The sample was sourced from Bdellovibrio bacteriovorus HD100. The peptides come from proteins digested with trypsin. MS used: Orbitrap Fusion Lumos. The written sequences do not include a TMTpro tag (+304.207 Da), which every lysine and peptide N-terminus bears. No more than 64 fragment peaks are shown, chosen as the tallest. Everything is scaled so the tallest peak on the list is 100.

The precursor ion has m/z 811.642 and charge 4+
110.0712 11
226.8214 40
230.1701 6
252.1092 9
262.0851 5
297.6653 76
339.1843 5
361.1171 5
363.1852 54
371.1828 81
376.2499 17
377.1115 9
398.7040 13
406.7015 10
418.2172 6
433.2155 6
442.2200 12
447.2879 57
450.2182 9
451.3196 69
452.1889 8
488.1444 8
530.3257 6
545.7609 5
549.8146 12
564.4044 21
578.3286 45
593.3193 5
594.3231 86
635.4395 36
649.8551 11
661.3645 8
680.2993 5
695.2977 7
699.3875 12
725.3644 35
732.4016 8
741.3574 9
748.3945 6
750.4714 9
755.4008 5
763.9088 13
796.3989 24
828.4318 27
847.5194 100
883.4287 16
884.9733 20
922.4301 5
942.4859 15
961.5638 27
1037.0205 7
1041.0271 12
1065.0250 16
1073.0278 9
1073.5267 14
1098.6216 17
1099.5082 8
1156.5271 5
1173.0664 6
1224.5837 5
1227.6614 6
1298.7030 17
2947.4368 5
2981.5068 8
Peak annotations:
451.3196	y(1)
564.4044	y(2)
635.4395	y(3)
750.4714	y(4)
847.5194	y(5)
961.5638	y(6)
1098.6216	y(7)
549.8146	y(7) 2+
1227.6614	y(8)
1298.7030	y(9)
649.8551	y(9) 2+
699.3875	y(10) 2+
763.9088	y(11) 2+
828.4318	y(12) 2+
884.9733	y(13) 2+
942.4859	y(14) 2+
1073.0278	y(17) 2+
1224.5837	y(20) 2+
376.2499	b(1)
447.2879	b(2)
594.3231	b(3)
725.3644	b(4)
796.3989	b(5)
883.4287	b(6)
1099.5082	b(8)
1156.5271	b(9)
755.4008	y(11)-NH3 2+
1041.0271	y(17)-CH4SO 2+
530.3257	b(3)-CH4SO
661.3645	b(4)-CH4SO
732.4016	b(5)-CH4SO
252.1092	internal HN
262.0851	internal GGM[+15.9949]
377.1115	internal GGM[+15.9949]D
452.1889	internal AEHN
110.0712	Imm-H
1073.5267	y(17) 2+ isotope
Call: AAM[+15.9949]MASSEGGM[+15.9949]DIEEVAEHNPDAIK [0.75]; AAMM[+15.9949]ASSEGGM[+15.9949]DIEEVAEHNPDAIK [0.25]
The peaks do not settle the modification site.
Source protein: Succinate--CoA ligase [ADP-forming] subunit beta (sucC, Q6MGW1)
Protein positions: 121-145